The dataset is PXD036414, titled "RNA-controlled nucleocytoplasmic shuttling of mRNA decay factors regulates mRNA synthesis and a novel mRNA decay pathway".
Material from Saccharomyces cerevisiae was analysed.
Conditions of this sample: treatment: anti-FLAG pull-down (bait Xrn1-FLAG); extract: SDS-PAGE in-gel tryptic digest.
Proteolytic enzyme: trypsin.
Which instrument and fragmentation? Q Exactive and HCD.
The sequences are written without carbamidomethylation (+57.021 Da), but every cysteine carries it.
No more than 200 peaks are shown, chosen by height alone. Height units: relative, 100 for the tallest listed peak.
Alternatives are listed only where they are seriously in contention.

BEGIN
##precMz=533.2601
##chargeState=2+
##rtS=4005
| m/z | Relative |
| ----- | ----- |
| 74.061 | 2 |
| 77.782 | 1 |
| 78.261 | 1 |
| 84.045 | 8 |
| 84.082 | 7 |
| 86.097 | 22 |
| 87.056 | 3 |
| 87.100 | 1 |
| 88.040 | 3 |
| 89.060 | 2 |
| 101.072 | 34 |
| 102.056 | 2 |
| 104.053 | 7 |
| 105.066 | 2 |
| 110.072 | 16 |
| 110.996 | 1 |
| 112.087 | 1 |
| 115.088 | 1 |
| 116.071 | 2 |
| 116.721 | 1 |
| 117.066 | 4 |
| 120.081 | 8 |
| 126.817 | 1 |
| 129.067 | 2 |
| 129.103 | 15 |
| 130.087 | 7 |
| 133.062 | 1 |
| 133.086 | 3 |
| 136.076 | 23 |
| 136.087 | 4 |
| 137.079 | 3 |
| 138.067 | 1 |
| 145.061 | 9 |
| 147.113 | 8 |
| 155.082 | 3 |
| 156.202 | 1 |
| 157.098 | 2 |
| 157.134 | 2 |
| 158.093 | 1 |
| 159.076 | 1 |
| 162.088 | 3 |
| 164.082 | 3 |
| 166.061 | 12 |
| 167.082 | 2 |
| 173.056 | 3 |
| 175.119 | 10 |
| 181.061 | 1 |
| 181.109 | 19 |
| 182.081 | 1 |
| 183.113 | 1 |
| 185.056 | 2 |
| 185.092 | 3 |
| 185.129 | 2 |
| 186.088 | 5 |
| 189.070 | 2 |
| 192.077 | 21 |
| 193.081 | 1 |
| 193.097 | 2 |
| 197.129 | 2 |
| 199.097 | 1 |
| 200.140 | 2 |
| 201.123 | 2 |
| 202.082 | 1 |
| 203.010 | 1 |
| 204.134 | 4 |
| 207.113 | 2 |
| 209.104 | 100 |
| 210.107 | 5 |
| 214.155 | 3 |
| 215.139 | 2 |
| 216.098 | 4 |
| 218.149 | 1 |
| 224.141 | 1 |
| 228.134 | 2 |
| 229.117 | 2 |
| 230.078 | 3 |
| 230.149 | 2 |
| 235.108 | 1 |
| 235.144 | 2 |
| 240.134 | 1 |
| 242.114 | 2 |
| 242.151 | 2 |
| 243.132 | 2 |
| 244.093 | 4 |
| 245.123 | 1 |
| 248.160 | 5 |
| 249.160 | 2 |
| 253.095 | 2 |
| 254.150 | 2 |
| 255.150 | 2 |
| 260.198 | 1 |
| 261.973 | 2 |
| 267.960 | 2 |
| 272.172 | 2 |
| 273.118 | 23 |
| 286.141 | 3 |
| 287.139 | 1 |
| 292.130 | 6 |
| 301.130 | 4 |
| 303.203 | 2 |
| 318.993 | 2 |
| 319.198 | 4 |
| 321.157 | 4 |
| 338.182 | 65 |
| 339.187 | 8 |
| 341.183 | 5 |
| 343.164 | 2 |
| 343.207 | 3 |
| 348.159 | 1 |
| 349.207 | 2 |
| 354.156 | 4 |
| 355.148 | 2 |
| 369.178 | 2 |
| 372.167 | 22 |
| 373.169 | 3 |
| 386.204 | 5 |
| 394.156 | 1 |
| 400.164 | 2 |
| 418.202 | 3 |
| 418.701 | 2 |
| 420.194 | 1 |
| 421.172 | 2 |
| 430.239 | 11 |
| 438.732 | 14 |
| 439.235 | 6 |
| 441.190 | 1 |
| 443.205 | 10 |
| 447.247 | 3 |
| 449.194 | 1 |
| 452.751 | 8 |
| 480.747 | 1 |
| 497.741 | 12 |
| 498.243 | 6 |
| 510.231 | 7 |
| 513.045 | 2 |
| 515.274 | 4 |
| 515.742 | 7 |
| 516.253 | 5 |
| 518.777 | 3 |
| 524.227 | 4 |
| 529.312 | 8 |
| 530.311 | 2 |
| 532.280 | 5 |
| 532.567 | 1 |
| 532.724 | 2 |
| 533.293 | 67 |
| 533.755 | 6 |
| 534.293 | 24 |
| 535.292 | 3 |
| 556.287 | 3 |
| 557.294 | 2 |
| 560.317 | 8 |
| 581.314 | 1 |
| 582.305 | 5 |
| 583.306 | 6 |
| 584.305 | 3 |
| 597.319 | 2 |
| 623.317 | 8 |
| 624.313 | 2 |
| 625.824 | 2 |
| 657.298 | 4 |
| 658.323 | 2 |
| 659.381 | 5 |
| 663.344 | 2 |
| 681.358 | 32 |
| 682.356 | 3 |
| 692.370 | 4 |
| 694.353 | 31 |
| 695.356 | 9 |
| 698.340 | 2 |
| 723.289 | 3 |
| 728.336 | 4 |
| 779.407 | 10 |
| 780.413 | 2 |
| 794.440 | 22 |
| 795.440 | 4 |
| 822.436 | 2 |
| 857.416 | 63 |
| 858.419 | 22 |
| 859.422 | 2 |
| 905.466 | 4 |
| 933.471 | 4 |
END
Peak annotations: 175.119 (y(1) +R), 338.182 (y(2) +Y), 510.231 (y(4) +GD), 623.317 (y(5) +L), 694.353 (y(6) +A), 857.416 (y(7) +Y), 497.741 (y(8)++ +H), 209.104 (b(2) +AH), 372.167 (b(3) +Y), 443.205 (b(4) +A), 556.287 (b(5) +L), 728.336 (b(7) +GD), 158.093 (y(1)-NH3), 321.157 (y(2)-NH3), 354.156 (b(3)-H2O), 181.109 (a(2)), 157.134 (internal-AL-CO), 173.056 (internal-GD), 185.129 (internal-AL), 207.113 (internal-YA-CO), 235.108 (internal-YA), 242.151 (internal-ALG), 286.141 (internal-LGD), 301.130 (internal-HY), 86.097 (Imm-L/I), 88.040 (Imm-D), 110.072 (Imm-H), 112.087 (Imm-R-NH3), 136.076 (Imm-Y), 87.100 (Imm-L/I isotope), 137.079 (Imm-Y isotope), 210.107 (b(2) isotope), 339.187 (y(2) isotope), 373.169 (b(3) isotope), 498.243 (y(8)++ isotope), 557.294 (b(5) isotope), 695.356 (y(6) isotope), 858.419 (y(7) isotope), 859.422 (y(7) 2nd isotope)
Peptide: AHYALGDYR
Confidence in the match: almost certain
Modified residues: none; Calculated mass: 1064.5039 Da; Precursor mass error: +1.6 ppm; Backbone bonds with an ion: 7 of 8; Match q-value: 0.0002; Protein: RNA polymerase-associated protein CTR9 (CTR9, P89105); Protein positions: 347-355; Neutral mass: 1064.506 Da
Likely co-fragmented peptide: SGQLFSQATK (2+, m/z 533.78): 145.061 (b(2)), 147.113 (y(1)), 248.160 (y(2)), 273.118 (b(3)), 319.198 (y(3)), 386.204 (b(4)), 534.293 (y(5)), 681.358 (y(6)), 794.440 (y(7))